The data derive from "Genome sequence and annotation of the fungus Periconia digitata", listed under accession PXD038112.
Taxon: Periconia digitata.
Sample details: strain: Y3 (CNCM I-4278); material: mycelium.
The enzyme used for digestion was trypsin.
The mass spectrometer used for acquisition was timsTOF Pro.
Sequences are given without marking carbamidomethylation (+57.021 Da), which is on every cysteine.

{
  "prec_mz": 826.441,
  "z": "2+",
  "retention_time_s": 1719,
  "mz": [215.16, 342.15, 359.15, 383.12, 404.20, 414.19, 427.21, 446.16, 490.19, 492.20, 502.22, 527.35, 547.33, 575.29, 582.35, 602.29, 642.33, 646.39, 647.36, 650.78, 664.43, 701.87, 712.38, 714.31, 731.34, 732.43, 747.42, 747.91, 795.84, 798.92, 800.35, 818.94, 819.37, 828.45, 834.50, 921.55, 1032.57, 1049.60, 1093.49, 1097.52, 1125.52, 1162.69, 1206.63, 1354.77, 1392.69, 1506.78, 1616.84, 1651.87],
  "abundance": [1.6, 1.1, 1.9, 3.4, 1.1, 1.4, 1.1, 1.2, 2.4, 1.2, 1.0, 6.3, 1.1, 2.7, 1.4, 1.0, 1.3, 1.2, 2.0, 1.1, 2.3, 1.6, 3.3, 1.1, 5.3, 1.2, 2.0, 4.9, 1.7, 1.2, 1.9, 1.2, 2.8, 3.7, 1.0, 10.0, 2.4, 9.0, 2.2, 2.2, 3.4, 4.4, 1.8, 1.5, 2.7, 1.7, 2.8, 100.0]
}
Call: GTAEMLQSGLHPGLLK [0.99]
Formula: C72H122N20O22S; Calculated monoisotopic mass: 1650.8763 Da; Matched intensity: 73%; Bond coverage: 8 of 15; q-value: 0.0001; Taxon: Periconia digitata; Order not shown by the fragments: G1-T2, A3-E4, G9-H11, P12-L14, L15-K16
Interpreted peaks: 1651.87 = p; 921.55 = y9; 1049.60 = y10; 527.35 = y5; 731.34 = b7; 1162.69 = y11; 1125.52 = b11; 1392.69 = b14; 1032.57 = y10-NH3; 490.19 = b5; 647.36 = y12++; 747.42 = y14++; 800.35 = b8-H2O; 359.15 = b4; 714.31 = b7-NH3; 834.50 = y8